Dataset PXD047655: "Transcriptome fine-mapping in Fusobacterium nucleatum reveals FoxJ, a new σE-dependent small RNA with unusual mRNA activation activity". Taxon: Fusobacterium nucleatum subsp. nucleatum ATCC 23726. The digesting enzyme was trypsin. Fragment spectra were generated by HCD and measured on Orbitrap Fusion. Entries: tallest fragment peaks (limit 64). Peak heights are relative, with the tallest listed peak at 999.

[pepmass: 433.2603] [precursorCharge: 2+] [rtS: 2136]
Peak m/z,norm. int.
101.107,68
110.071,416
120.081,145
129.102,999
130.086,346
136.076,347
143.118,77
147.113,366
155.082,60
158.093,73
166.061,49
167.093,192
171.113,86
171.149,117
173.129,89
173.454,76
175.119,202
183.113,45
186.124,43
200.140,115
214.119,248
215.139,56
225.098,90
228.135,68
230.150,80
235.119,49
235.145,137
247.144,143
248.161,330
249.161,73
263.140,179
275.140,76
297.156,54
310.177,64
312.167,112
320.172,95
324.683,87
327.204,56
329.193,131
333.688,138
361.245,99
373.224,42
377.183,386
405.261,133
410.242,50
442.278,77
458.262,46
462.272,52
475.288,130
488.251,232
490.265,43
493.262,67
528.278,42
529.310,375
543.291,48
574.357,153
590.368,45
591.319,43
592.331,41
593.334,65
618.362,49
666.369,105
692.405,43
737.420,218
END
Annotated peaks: 129.102 is y1-H2O, 377.183 is internal YVN, 147.113 is y1, 136.076 is Imm-Y, 130.086 is y1-NH3, 248.161 is y2, 488.251 is b4-NH3, 737.420 is y6, 574.357 is y5, 475.288 is y4, 361.245 is y3, 230.150 is y2-H2O, 275.140 is b2-NH3, 101.107 is a1, 327.204 is internal VNI, 618.362 is b5, 458.262 is y4-NH3, 590.368 is a5, 490.265 is internal YVNI, 373.224 is b3-H2O
Suggested sequence: KYVNITK
Match confidence: 99%
Molecular formula: C40H68N10O11
Explained intensity: 47%
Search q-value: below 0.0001
Protein: Corrinoid adenosyltransferase (HMPREF0397_0642, D5RBQ7)
Organism: Fusobacterium nucleatum
Neutral mass: 864.506 Da